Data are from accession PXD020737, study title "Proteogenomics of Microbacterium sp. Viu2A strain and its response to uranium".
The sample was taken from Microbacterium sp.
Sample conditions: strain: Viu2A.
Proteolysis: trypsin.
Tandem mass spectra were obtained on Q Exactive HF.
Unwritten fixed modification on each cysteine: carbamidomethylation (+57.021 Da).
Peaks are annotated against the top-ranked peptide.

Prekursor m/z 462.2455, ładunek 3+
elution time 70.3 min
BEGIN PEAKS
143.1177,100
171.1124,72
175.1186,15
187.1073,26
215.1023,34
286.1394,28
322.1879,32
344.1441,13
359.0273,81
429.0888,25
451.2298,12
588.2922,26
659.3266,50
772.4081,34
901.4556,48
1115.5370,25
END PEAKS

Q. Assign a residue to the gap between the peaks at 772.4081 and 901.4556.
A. That is a gap of 129.0475, so it matches glutamate (E) (residue mass 129.0426).

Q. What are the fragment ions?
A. 143.1177 a2+ | 171.1124 b2+ | 175.1186 y1+ | 187.1073 internal VD-CO | 215.1023 internal VD | 286.1394 y4-NH3++ | 322.1879 y2+ | 344.1441 internal DVE | 451.2298 y3+ | 588.2922 y4+ | 659.3266 y5+ | 772.4081 y6+ | 901.4556 y7+ | 1115.5370 y9+

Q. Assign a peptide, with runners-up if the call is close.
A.
* VAVDVELAHEFR (99%)

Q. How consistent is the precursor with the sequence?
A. The theoretical value, m/z 462.2455, yields a relative error of 0.0 ppm.

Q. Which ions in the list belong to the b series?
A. b2.

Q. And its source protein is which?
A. Glutamine--fructose-6-phosphate transaminase (Isomerizing) (glmS, A0ACD4B807, Microbacterium maritypicum), residues 324 to 335.